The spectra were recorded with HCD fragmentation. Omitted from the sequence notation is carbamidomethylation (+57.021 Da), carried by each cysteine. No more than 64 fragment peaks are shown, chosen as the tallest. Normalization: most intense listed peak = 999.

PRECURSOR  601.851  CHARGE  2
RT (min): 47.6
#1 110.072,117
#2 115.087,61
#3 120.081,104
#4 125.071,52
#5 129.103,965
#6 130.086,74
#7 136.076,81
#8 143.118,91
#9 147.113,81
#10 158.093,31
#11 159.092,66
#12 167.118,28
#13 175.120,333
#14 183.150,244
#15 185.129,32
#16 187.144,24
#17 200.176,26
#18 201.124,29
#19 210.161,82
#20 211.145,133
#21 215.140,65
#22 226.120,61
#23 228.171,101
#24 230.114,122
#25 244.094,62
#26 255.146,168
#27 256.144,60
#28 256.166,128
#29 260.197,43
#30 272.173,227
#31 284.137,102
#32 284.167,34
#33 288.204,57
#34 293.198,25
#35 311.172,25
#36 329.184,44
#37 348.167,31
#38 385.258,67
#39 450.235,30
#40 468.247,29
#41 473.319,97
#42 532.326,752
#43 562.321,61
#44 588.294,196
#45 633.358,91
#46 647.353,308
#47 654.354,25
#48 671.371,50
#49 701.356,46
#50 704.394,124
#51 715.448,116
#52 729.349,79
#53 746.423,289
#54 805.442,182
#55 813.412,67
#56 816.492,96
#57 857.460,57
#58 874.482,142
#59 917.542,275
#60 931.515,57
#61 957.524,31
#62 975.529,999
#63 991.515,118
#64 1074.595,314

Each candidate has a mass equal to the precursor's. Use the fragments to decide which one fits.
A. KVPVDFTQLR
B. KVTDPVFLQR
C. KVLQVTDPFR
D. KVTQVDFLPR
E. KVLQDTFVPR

Choice D (KVTQVDFLPR).

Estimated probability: 0.99
Interpreted peaks: 120.081 Imm-F; 158.093 y1-NH3; 175.120 y1; 200.176 a2; 201.124 int(VT); 210.161 b2-H2O; 211.145 b2-NH3; 228.171 b2; 230.114 int(TQ); 255.146 y2-NH3; 272.173 y2; 311.172 int(VTQ-H2O); 329.184 int(VTQ); 385.258 y3; 532.326 y4; 647.353 y5; 654.354 b6-NH3; 671.371 b6; 746.423 y6; 857.460 y7-NH3; 874.482 y7; 957.524 y8-H2O; 975.529 y8; 1074.595 y9